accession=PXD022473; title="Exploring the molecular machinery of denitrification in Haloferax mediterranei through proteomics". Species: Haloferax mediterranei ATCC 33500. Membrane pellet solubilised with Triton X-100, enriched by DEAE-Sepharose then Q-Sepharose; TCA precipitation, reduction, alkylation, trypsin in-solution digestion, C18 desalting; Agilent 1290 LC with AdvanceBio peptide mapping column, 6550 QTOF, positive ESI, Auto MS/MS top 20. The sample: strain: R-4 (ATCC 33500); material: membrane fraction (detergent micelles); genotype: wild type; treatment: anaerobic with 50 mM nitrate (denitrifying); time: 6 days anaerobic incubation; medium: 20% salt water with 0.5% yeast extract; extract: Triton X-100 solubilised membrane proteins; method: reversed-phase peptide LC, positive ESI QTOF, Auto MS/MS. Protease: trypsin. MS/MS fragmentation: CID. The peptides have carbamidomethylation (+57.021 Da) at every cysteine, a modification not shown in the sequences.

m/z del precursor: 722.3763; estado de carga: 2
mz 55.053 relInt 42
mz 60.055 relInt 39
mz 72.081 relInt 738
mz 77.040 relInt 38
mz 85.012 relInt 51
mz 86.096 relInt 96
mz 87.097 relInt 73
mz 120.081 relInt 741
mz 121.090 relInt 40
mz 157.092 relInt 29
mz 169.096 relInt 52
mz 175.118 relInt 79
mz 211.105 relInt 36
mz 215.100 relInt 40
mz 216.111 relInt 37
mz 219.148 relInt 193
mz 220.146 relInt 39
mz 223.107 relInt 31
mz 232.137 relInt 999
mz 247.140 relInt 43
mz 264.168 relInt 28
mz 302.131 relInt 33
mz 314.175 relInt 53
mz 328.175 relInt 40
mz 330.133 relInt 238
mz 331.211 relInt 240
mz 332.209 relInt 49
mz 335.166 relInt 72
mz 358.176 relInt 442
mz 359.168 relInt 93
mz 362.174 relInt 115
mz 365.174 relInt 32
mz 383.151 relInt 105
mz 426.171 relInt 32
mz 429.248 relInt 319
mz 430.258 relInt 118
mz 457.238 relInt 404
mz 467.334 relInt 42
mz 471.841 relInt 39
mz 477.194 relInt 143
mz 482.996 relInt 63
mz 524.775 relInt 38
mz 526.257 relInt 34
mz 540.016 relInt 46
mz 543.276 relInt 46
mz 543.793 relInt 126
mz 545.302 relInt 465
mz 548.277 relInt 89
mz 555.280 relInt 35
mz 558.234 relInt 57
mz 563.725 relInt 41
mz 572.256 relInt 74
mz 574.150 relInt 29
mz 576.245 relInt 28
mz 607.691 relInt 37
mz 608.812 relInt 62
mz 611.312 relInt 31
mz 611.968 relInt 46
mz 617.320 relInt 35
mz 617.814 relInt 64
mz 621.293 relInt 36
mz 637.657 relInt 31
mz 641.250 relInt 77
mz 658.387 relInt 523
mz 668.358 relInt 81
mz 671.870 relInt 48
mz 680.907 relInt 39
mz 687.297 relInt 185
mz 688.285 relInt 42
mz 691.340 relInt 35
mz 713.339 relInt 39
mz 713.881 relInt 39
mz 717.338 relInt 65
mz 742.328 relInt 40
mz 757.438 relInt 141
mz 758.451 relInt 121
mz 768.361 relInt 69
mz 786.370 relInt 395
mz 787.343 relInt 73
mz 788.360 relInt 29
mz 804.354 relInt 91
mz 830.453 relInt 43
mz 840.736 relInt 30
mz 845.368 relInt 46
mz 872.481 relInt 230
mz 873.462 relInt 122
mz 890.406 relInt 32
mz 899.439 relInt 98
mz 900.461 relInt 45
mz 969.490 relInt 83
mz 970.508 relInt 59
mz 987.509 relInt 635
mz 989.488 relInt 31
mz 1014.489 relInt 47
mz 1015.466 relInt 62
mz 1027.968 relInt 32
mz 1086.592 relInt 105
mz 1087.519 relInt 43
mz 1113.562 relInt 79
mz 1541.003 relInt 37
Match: [Gln->pyro-Glu]-QVFVDDVLDVVGR (confident)
Modified residues: cyclisation to pyroglutamate on the N-terminus | Theoretical neutral mass: 1442.7405 Da | Precursor mass error: -1.7 ppm | Cleavages seen: 11 of 12 | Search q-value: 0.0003 | Protein match: Uncharacterized protein (HFX_0697, I3R2G0) | Residues: 75-87 | Protein's organism: Haloferax mediterranei | Measured neutral mass: 1442.738 Da
Explained peaks: y1 175.118 | y2 232.137 | y3 331.211 | y5 545.302 | y6 658.387 | y8 872.481 | y9 987.509 | y10 1086.592 | y10^2+ 543.793 | y11^2+ 617.320 | b2 211.105 | b3 358.176 | b4 457.238 | b6 687.297 | b7 786.370 | b8 899.439 | b9 1014.489 | b10 1113.562 | y9-18 969.490 | y11-17^2+ 608.812 | b7-18 768.361 | a4 429.248 | int VD 215.100 | int FVDD 477.194 | immonium V 72.081 | immonium L/I 86.096 | immonium F 120.081